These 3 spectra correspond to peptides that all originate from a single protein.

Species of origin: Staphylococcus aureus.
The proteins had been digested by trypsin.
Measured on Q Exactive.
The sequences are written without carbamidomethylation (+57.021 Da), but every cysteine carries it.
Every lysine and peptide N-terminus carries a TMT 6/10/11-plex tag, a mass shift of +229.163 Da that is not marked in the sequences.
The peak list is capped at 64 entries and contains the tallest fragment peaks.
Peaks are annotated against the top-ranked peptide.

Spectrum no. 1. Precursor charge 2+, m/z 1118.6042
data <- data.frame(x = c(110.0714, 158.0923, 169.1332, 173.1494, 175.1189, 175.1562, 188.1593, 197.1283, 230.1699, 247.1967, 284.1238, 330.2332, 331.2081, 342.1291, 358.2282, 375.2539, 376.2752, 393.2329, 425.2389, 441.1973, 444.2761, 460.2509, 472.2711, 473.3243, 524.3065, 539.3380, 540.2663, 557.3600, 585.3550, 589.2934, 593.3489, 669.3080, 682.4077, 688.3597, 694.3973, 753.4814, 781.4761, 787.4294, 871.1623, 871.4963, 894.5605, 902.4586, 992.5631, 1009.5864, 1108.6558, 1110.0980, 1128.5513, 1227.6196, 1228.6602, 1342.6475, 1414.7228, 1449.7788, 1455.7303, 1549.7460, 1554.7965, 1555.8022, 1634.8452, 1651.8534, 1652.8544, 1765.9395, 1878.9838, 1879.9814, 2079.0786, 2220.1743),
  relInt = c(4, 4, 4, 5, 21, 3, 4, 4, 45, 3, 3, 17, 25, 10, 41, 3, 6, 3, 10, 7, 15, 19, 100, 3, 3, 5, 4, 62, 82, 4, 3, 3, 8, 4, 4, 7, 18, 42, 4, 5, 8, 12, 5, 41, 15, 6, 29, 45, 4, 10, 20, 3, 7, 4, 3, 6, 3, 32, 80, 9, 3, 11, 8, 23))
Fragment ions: 175.1189 y1, 331.2081 y3, 460.2509 y4, 589.2934 y5, 688.3597 y6, 787.4294 y7, 902.4586 y8, 1128.5513 y10, 1227.6196 y11, 1342.6475 y12, 1455.7303 y13, 1554.7965 y14, 1651.8534 y15, 1878.9838 y17, 358.2282 b1, 472.2711 b2, 585.3550 b3, 682.4077 b4, 781.4761 b5, 894.5605 b6, 1009.5864 b7, 1108.6558 b8, 1449.7788 b11, 158.0923 y1-NH3, 992.5631 b7-NH3, 330.2332 a1, 444.2761 a2, 557.3600 a3, 753.4814 a5, 1110.0980 prec-NH3^2+, 169.1332 internal PV-CO, 197.1283 internal PV, 342.1291 internal PED, 425.2389 internal PVLD, 441.1973 internal DVPE, 524.3065 internal PVLDV, 540.2663 internal PEDVV, 669.3080 internal PEDVVE, 230.1699 intact tag
Rank 1: QNLPVLDVPEDVVEEGVR (very strong)

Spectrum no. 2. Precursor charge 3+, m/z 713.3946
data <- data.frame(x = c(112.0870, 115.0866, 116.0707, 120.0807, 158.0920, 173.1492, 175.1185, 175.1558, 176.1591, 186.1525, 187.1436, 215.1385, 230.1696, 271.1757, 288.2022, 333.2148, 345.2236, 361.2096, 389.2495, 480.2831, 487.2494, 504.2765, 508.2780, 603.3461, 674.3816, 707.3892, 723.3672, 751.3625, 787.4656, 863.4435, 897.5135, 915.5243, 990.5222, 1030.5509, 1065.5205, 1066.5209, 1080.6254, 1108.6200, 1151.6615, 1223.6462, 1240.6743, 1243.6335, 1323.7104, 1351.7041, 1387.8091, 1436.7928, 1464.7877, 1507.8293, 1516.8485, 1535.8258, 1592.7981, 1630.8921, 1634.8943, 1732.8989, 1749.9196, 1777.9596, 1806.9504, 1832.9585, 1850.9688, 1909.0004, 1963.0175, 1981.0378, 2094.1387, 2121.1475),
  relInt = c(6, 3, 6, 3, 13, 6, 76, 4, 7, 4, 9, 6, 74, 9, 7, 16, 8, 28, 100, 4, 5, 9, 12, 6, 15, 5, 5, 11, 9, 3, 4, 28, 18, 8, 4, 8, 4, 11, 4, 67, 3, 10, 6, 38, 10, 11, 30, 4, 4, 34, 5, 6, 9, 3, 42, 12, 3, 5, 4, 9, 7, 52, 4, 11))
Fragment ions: 175.1185 y1, 288.2022 y2, 389.2495 y3, 504.2765 y4, 603.3461 y5, 674.3816 y6, 787.4656 y7, 915.5243 y8, 1030.5509 y9, 1387.8091 y10, 1516.8485 y11, 1630.8921 y12, 1777.9596 y13, 361.2096 b1, 508.2780 b2, 751.3625 b4, 1108.6200 b5, 1223.6462 b6, 1351.7041 b7, 1464.7877 b8, 1535.8258 b9, 1634.8943 b10, 1749.9196 b11, 1850.9688 b12, 158.0920 y1-NH3, 271.1757 y2-NH3, 487.2494 y4-NH3, 897.5135 y8-H2O, 1732.8989 b11-NH3, 1832.9585 b12-H2O, 333.2148 a1, 480.2831 a2, 723.3672 a4, 1080.6254 a5, 1323.7104 a7, 1436.7928 a8, 1507.8293 a9, 707.3892 prec-H2O^3+, 187.1436 internal TL-CO, 215.1385 internal TL, 112.0870 immonium R-NH3, 120.0807 immonium F, 230.1696 intact tag
Rank 1: MFNEKDQLAVDTLR (very strong)

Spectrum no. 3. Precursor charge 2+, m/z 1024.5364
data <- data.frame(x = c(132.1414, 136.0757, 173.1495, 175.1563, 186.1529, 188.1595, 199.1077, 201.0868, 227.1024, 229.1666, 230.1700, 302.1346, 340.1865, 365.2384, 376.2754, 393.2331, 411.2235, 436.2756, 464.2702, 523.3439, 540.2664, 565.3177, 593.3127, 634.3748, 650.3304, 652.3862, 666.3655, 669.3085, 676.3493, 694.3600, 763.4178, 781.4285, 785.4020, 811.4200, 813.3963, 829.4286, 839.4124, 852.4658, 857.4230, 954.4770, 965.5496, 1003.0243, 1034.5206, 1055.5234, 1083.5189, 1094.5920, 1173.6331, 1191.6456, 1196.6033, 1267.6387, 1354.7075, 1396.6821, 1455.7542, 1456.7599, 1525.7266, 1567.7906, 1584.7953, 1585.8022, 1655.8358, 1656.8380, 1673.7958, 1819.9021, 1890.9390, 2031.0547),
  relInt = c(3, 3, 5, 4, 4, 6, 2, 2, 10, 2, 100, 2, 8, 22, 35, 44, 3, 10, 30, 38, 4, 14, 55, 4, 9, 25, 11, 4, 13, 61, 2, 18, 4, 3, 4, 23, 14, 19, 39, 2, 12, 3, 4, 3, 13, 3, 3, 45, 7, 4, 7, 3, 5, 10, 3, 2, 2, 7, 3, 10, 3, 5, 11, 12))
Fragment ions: 376.2754 y1, 523.3439 y2, 652.3862 y3, 781.4285 y4, 852.4658 y5, 965.5496 y6, 1094.5920 y7, 1191.6456 y8, 1354.7075 y9, 1455.7542 y10, 1584.7953 y11, 1655.8358 y12, 393.2331 b1, 464.2702 b2, 593.3127 b3, 694.3600 b4, 857.4230 b5, 954.4770 b6, 1083.5189 b7, 1196.6033 b8, 1267.6387 b9, 1396.6821 b10, 1525.7266 b11, 634.3748 y3-H2O, 763.4178 y4-H2O, 1173.6331 y8-H2O, 676.3493 b4-H2O, 839.4124 b5-H2O, 365.2384 a1, 436.2756 a2, 565.3177 a3, 666.3655 a4, 829.4286 a5, 1055.5234 a7, 199.1077 internal PE-CO, 201.0868 internal AE, 227.1024 internal PE, 302.1346 internal AET, 340.1865 internal PEL, 411.2235 internal PELA, 540.2664 internal PELAE, 669.3085 internal PELAEE, 136.0757 immonium Y, 230.1700 intact tag
Rank 1: YAETYPELAEEFK (very strong)

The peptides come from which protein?
Transketolase (tkt, P66962).

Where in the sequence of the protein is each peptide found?
MFNEKDQLAVDTLR (1-14), YAETYPELAEEFK (317-329), QNLPVLDVPEDVVEEGVR (520-537).

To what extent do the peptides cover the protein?
Coverage = 45/662 residues = 7%.